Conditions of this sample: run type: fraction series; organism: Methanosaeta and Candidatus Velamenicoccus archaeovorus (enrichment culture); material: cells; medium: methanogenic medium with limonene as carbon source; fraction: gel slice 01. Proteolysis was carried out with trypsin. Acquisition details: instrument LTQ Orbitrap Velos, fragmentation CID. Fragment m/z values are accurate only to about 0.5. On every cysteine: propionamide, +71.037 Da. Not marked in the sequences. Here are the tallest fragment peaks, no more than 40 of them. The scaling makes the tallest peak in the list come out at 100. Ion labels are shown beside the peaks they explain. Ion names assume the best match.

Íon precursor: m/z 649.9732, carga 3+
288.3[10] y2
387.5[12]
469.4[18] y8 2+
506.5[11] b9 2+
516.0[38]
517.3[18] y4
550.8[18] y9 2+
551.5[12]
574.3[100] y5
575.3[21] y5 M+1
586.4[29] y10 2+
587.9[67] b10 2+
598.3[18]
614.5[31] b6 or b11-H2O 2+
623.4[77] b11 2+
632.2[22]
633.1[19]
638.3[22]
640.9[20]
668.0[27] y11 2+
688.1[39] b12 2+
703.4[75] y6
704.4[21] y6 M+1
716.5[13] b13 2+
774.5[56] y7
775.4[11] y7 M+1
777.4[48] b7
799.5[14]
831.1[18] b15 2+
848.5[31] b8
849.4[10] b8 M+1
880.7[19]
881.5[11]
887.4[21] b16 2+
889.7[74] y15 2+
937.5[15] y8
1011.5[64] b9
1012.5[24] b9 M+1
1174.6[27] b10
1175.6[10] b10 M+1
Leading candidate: AVSDQLYAYYAEGNDLR
ID confidence: secure
Chemical formula: C86H126N22O30 | Monoisotopic mass: 1946.9010 Da | Intensity explained: 83% | Backbone bonds with an ion: 11 of 16 | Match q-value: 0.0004 | Observed mass: 1946.898 Da